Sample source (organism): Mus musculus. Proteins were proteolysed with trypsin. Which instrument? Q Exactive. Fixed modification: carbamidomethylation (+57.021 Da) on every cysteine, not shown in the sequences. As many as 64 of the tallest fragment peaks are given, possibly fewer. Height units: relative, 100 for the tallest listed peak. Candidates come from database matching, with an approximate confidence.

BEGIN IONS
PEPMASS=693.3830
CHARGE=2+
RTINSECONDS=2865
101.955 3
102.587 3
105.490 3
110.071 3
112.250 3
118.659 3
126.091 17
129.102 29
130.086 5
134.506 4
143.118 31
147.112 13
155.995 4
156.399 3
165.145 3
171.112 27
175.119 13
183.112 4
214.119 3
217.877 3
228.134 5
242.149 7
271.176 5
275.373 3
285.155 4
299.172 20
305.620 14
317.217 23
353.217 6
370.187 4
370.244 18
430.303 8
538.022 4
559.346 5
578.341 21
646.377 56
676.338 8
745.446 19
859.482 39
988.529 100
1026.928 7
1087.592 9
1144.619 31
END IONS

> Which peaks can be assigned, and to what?
988.529 -> y8, 646.377 -> y5, 859.482 -> y7, 143.118 -> a2, 1144.619 -> y10, 129.102 -> y1-H2O, 171.112 -> b2, 317.217 -> y2, 299.172 -> b4, 745.446 -> y6, 126.091 -> imm. K(ac)-NH3, 147.112 -> y1, 1087.592 -> y9, 430.303 -> y3, 242.149 -> b3, 559.346 -> y4, 130.086 -> y1-NH3, 228.134 -> int. AGV, 271.176 -> a4, 214.119 -> int. NV

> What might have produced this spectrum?
GLAGVENVSELK[+42.0106]K
Confidence in the match: 0.99

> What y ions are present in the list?
y1, y2, y3, y4, y5, y6, y7, y8, y9 and y10.

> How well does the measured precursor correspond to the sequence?
The calculated m/z comes out at 693.3854, for an error of -3.4 ppm.